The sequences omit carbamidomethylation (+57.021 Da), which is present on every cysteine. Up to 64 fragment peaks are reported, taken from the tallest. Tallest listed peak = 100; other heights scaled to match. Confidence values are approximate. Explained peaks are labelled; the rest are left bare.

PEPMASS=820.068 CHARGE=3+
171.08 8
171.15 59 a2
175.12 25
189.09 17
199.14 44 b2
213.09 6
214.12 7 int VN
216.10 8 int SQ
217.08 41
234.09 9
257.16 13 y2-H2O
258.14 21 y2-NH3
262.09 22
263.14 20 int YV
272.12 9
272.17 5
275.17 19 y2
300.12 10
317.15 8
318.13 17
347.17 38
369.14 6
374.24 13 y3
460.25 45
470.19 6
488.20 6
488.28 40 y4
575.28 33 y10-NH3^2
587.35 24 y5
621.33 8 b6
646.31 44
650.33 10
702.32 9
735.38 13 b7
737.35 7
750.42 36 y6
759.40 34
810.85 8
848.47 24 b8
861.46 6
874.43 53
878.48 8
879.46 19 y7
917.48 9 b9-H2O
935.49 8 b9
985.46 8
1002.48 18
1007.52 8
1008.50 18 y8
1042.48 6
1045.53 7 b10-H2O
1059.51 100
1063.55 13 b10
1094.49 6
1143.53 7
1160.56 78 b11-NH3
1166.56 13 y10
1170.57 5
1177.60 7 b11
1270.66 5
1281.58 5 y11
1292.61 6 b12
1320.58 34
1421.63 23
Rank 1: VVVGEHNLSQNDGTEQ[Deamidated]YVNVQK - near certain
Elemental formula: C104H164N30O39 | Matched intensity: 45% | Bonds covered: 15 of 21 | From protein: Chymotrypsin-like elastase family member 1 (Cela1, Q91X79) | Residues: 81-102 | Species: Mus musculus

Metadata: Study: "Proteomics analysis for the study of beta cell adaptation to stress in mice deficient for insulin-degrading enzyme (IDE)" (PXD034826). The specimen is from Mus musculus. The digestion used trypsin. Instrument: timsTOF. Fragment m/z values are singly charged equivalents where a charge could be assigned, and as recorded otherwise.